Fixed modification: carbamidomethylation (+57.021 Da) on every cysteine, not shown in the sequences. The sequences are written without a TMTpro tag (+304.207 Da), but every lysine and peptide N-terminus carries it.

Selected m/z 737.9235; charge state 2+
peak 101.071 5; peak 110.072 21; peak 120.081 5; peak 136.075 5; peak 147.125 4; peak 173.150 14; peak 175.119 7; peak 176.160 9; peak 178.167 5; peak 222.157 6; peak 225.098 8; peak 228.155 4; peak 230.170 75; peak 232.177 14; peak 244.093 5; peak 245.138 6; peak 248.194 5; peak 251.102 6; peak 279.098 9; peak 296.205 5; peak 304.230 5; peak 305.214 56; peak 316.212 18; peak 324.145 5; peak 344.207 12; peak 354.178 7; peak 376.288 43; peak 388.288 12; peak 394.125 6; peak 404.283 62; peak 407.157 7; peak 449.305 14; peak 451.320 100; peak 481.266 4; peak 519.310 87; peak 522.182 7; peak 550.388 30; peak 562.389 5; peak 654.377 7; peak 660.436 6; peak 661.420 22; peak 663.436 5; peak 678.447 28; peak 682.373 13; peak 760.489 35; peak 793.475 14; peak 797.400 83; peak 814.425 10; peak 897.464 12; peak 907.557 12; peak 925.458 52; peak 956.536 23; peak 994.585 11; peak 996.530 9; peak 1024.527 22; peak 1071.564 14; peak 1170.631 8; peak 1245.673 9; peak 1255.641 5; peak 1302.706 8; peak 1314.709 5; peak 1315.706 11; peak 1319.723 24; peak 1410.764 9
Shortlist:
- VDYDQVK, probability 0.99
Chemical formula: C54[13C]14H109N11[15N]4O20; Precursor error: +0.0 ppm; Matched intensity: 63%; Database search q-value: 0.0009; Source protein: MAP kinase-activated protein kinase 3 (MAPKAPK3, Q16644); Protein's organism: Homo sapiens
Matched peaks: 451.32: y1, 550.39: y2, 678.45: y3, 793.48: y4, 956.54: y5, 1071.56: y6, 404.28: b1, 519.31: b2, 682.37: b3, 797.40: b4, 925.46: b5, 1024.53: b6, 660.44: y3-H2O, 661.42: y3-NH3, 376.29: a1, 654.38: a3, 897.46: a5, 996.53: a6, 244.09: internal DQ, 251.10: internal DY-CO, 279.10: internal DY, 394.13: internal DYD, 407.16: internal YDQ, 522.18: internal DYDQ, 101.07: Q immonium, 136.08: Y immonium, 305.21: cleaved tag

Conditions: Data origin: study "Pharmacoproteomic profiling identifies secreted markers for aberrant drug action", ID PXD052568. Biological source: Homo sapiens. Proteins were digested with trypsin.